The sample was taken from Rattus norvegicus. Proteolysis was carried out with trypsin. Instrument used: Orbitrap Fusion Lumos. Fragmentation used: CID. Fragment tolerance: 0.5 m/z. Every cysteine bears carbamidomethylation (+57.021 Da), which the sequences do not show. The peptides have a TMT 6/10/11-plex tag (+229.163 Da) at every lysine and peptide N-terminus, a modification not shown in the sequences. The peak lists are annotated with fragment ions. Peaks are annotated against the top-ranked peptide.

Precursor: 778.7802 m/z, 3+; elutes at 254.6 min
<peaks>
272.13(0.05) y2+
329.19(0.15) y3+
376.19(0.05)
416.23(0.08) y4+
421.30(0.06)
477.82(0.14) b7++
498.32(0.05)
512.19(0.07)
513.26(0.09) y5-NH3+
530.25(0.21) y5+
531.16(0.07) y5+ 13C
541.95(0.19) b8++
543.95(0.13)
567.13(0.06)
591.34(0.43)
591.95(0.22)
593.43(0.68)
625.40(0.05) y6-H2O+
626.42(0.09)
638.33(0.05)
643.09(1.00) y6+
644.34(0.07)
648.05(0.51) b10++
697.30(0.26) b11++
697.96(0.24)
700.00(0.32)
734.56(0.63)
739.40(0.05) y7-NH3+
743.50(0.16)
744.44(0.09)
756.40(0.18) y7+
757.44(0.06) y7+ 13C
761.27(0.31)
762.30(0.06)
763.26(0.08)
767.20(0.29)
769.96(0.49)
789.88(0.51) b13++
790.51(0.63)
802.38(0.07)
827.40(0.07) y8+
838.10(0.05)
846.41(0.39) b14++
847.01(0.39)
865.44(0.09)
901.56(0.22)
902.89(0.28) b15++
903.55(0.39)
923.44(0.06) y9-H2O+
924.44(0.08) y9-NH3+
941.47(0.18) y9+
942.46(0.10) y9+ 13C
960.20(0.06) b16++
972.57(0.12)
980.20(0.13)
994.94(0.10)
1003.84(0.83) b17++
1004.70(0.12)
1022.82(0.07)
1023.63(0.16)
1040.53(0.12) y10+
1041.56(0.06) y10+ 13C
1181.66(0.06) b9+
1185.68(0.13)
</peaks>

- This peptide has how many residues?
  The peptide has 20 residues.

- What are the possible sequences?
  LTGENPLQVLVNAIINSGPR (99%)

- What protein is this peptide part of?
  Small ribosomal subunit protein uS7 (Rps5, P24050), residues 103 to 122.

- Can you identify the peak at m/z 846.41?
  m/z 846.41: b14++, the first 14 residues (LTGENPLQVLVNAI), charge 2+.